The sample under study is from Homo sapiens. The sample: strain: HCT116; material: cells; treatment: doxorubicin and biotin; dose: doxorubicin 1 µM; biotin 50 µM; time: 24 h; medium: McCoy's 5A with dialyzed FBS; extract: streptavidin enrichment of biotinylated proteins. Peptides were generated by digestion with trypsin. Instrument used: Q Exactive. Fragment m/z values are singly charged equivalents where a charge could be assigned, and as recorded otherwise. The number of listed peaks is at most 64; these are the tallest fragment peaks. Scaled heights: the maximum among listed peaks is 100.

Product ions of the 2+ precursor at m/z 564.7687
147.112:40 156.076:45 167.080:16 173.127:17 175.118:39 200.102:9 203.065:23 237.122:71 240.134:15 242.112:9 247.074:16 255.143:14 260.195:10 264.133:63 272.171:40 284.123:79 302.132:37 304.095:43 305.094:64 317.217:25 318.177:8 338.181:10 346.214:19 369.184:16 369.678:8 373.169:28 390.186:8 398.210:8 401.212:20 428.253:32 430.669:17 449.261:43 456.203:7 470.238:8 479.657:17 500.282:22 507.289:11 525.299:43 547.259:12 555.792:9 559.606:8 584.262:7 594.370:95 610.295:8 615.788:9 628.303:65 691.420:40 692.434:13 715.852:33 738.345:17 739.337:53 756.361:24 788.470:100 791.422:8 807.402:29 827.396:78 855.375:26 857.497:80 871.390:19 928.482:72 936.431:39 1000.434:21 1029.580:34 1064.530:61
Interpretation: DSVAQGTTNVH
Estimated probability: 0.99
Molecular formula: C45H73N15O19
Intensity explained: 26%
Source protein: Proliferation marker protein Ki-67 (MKI67, P46013)
Taxon: Homo sapiens
Observed mass: 1127.523 Da
Stretches of unproven order: D1-S2, G6-T7
Peak labels:
m/z 156.076: y1
m/z 203.065: b2
m/z 255.143: y2
m/z 284.123: b3-H2O
m/z 302.132: b3
m/z 369.184: y3
m/z 369.678: y7-H2O^2+
m/z 373.169: b4
m/z 470.238: y4
m/z 610.295: y6-H2O
m/z 628.303: y6
m/z 738.345: y7-H2O
m/z 739.337: y7-NH3
m/z 756.361: y7
m/z 827.396: y8